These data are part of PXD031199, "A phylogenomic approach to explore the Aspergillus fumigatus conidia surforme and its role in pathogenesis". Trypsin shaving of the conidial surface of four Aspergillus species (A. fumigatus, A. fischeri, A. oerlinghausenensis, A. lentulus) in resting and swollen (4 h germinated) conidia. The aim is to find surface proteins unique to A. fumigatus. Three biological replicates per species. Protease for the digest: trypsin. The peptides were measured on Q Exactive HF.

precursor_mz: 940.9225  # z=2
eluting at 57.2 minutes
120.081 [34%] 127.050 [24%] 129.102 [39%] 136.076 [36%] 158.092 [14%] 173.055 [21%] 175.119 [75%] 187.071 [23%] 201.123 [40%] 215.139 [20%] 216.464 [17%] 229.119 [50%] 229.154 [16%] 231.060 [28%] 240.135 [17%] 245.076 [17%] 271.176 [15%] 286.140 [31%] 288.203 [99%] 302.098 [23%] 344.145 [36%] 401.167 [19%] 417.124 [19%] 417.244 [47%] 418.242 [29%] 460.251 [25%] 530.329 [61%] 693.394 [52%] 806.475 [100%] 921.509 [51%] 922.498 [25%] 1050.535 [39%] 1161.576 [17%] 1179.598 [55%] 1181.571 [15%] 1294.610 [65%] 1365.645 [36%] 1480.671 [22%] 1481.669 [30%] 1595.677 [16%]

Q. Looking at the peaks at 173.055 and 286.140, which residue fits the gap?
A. A residue mass of 113.084, that of leucine or isoleucine (L/I), matches the observed gap of 113.085.

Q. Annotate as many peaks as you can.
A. 175.12 -> y1 +R, 288.20 -> y2 +L, 417.24 -> y3 +E, 530.33 -> y4 +L, 693.39 -> y5 +Y, 806.48 -> y6 +L, 921.51 -> y7 +D, 1050.54 -> y8 +E, 1179.60 -> y9 +E, 1294.61 -> y10 +D, 1365.65 -> y11 +A, 1480.67 -> y12 +D, 173.06 -> b2 +GD, 286.14 -> b3 +L, 401.17 -> b4 +D, 158.09 -> y1-NH3, 271.18 -> y2-NH3, 1161.58 -> y9-H2O, 187.07 -> int. DA, 201.12 -> int. DL-CO, 229.12 -> int. DL, 231.06 -> int. DD, 245.08 -> int. DE, 302.10 -> int. DDA, 344.15 -> int. DLD, 417.12 -> int. DDAD, 136.08 -> Y immonium, 1481.67 -> y12 13C

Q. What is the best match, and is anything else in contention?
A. GDLDDADEEDLYLELR
Conf.: 0.99
Also possible: none close

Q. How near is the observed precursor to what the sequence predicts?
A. Calculation gives m/z 940.9234, hence an error of -1.0 ppm.